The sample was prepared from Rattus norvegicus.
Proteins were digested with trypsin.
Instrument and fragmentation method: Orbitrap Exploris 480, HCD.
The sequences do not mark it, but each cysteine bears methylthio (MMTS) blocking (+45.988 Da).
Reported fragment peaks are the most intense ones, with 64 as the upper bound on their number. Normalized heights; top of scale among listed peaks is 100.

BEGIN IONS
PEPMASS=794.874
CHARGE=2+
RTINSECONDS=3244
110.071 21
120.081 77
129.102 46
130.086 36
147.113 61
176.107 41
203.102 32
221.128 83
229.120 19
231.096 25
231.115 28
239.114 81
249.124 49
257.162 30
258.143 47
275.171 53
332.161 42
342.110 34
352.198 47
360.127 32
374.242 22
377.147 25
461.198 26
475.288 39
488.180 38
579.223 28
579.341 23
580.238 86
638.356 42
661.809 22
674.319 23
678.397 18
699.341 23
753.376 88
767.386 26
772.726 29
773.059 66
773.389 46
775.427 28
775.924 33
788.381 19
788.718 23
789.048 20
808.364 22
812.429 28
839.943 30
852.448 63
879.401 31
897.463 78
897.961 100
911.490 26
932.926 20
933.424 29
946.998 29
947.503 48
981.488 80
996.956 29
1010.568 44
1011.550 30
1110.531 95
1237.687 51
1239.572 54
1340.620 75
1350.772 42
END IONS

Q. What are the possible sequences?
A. FTTEEEVDYTVQK - 99%

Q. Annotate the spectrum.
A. y9+ (1110.531), y6+ (753.376), a2+ (221.128), y8+ (981.488), immonium F (120.081), y11+ (1340.620), y7+ (852.448), y1+ (147.113), y10+ (1239.572), y2+ (275.171), b2+ (249.124), y2-NH3+ (258.143), y1-H2O+ (129.102), b3-H2O+ (332.161), y5+ (638.356), y4+ (475.288), y1-NH3+ (130.086), internal TT (203.102), y2-H2O+ (257.162), b2-H2O+ (231.115), b4-H2O+ (461.198), internal TE (231.096), y3+ (374.242), y11-H2O++ (661.809), internal EV (229.120)

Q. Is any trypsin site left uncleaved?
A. The peptide contains none.

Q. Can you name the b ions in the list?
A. b2.